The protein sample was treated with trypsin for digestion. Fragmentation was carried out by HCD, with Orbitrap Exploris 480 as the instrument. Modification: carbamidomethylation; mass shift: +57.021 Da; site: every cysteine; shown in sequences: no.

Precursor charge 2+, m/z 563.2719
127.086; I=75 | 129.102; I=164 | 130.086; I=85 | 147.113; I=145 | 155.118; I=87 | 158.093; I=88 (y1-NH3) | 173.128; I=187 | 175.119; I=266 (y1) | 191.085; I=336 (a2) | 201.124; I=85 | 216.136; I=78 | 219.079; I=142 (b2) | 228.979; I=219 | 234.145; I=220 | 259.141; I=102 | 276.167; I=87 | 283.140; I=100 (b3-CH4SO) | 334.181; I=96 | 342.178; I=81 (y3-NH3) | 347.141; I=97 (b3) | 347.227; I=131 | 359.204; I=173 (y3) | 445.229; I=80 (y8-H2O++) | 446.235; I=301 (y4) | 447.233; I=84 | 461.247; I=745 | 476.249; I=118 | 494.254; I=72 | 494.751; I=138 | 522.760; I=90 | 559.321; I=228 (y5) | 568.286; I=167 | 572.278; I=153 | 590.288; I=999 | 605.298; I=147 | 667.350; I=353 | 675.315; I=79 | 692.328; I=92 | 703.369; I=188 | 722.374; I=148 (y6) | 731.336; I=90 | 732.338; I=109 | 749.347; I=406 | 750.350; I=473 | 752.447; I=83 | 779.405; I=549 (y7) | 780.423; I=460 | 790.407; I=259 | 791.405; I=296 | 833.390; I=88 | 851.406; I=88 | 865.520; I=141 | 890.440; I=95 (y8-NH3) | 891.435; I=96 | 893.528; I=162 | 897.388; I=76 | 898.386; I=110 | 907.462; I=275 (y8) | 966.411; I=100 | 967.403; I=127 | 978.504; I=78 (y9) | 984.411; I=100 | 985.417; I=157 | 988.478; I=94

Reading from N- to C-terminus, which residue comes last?
R, that is, arginine.

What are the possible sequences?
M[Oxidation]AQGYLSPSR 99%

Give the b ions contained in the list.
b2 and b3.